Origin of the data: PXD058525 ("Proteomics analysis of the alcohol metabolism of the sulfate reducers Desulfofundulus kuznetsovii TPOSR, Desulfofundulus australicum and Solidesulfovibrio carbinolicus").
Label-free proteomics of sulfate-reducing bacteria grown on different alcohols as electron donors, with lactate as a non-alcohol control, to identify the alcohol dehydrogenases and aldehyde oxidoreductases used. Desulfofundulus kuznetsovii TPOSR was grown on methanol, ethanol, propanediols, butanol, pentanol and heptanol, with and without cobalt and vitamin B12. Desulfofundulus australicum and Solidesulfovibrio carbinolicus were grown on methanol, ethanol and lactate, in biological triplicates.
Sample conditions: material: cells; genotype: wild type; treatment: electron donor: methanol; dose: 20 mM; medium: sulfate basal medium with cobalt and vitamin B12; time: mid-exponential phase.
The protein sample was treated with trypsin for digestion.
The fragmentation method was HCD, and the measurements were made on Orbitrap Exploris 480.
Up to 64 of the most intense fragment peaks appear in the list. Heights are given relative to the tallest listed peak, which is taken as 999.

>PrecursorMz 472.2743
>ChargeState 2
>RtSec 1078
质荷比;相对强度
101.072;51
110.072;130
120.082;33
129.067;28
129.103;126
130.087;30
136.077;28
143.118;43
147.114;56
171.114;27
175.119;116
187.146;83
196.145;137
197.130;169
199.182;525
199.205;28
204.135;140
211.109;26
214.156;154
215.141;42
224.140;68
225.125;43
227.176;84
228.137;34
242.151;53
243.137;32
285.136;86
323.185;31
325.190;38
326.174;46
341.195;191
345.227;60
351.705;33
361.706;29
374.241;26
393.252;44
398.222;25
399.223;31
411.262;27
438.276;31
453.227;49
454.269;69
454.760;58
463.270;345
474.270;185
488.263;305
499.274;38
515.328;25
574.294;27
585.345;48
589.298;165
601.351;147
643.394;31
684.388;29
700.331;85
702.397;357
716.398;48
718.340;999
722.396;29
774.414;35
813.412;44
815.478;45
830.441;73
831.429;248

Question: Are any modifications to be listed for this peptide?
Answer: The answer is no.

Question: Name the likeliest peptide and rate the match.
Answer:
#1 QLTIFHGK: confident

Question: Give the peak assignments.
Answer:
a1: 101.072
immonium H: 110.072
immonium F: 120.082
y1-H2O: 129.103
y1-NH3: 130.087
y1: 147.114
y2: 204.135
a2: 214.156
b2-H2O: 224.140
b2-NH3: 225.125
b2: 242.151
y3-H2O: 323.185
b3-H2O: 325.190
b3-NH3: 326.174
y3: 341.195
y6(2+): 351.705
b6-H2O(2+): 361.706
int(IFH): 398.222
b7(2+): 399.223
b4-H2O: 438.276
precursor-H2O(2+): 463.270
y4: 488.263
b5-H2O: 585.345
y5: 601.351
y6-H2O: 684.388
y6: 702.397
b6-H2O: 722.396
y7: 815.478
Looks chimeric with: LLDEEVAR (2+, m/z 472.76): y1 175.119, b2 227.176, y3 345.227, y4 474.270, y6 718.340, y7 831.429